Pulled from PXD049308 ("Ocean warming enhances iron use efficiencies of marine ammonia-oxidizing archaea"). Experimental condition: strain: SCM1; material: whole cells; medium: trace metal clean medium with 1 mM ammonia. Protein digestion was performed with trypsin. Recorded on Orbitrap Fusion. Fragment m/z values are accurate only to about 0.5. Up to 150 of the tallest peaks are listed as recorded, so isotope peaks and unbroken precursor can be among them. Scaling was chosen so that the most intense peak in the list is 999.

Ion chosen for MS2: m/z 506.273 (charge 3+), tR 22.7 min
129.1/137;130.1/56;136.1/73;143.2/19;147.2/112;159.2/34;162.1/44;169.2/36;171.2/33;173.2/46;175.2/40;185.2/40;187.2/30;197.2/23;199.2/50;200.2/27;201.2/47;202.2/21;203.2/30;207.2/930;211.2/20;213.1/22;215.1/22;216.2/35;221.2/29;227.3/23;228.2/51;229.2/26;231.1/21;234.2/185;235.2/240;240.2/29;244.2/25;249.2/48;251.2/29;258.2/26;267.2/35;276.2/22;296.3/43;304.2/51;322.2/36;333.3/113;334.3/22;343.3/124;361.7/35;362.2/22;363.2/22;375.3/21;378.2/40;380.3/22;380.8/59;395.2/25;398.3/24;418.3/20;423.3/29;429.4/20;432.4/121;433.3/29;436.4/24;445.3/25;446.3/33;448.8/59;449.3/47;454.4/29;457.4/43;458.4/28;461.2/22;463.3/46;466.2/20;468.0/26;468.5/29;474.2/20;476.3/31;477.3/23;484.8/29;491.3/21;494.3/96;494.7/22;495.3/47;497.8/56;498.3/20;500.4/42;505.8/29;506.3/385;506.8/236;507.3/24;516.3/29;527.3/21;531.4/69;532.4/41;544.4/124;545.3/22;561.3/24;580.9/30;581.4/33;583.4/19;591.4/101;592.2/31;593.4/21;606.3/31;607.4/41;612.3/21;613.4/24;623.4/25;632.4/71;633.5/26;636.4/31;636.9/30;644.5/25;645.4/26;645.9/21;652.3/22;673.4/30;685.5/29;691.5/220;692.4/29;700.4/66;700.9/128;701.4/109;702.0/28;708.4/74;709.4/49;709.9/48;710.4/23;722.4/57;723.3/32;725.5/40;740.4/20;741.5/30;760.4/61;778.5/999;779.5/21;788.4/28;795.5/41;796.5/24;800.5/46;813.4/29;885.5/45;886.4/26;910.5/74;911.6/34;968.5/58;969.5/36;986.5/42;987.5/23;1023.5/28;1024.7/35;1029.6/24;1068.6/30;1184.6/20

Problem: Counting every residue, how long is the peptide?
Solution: Peptide length = 13 residues.

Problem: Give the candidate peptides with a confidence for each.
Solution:
1. VQEHIDYTVVVSK (prob. 99%)

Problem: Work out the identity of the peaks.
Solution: 129.1 is y1-H2O | 136.1 is Imm-Y | 147.2 is y1 | 228.2 is b2 | 234.2 is y2 | 333.3 is y3 | 432.4 is y4 | 433.3 is y4 isotope | 494.3 is b4 | 531.4 is y5 | 607.4 is b5 | 632.4 is y6 | 633.5 is y6 isotope | 722.4 is b6 | 723.3 is b6 isotope | 778.5 is y7-NH3 | 779.5 is y7-NH3 isotope | 795.5 is y7 | 796.5 is y7 isotope | 885.5 is b7 | 886.4 is b7 isotope | 910.5 is y8 | 911.6 is y8 isotope | 986.5 is b8 | 987.5 is b8 isotope | 1184.6 is b10

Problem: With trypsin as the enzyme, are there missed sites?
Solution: None present.